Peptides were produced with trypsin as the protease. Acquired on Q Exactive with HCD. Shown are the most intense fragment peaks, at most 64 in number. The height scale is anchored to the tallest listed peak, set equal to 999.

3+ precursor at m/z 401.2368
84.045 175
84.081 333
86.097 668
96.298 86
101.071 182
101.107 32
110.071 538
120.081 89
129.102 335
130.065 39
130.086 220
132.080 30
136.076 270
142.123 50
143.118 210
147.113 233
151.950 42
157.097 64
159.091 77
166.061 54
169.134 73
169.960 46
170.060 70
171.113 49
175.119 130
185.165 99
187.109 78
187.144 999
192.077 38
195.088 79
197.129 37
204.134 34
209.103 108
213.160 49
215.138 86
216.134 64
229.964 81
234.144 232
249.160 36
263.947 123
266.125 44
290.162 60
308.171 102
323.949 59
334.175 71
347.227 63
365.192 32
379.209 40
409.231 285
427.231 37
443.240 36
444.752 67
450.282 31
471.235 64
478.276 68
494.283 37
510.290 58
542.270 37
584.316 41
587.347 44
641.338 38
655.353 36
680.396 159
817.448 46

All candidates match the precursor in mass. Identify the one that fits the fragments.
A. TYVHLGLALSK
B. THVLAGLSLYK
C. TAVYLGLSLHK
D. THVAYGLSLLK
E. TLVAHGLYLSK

The answer is E.

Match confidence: very high, 99%
Peak assignments: 84.08 K-NH3 immonium | 86.10 L/I immonium | 101.11 K immonium | 110.07 H immonium | 129.10 y1-H2O | 130.09 y1-NH3 | 136.08 Y immonium | 143.12 int. VA-CO | 147.11 y1 | 171.11 int. VA | 185.17 int. LV-CO | 187.14 a2 | 195.09 int. HG | 197.13 b2-H2O | 209.10 int. AH | 213.16 int. LV | 215.14 b2 | 216.13 y2-H2O | 234.14 y2 | 266.13 int. AHG | 290.16 b6 2+ | 308.17 int. VAH | 334.18 int. GLY | 347.23 y3 | 365.19 int. VAHG | 379.21 int. AHGL | 409.23 y7 2+ | 444.75 y8 2+ | 471.24 int. HGLY | 494.28 y9 2+ | 510.29 y4 | 680.40 y6 | 817.45 y7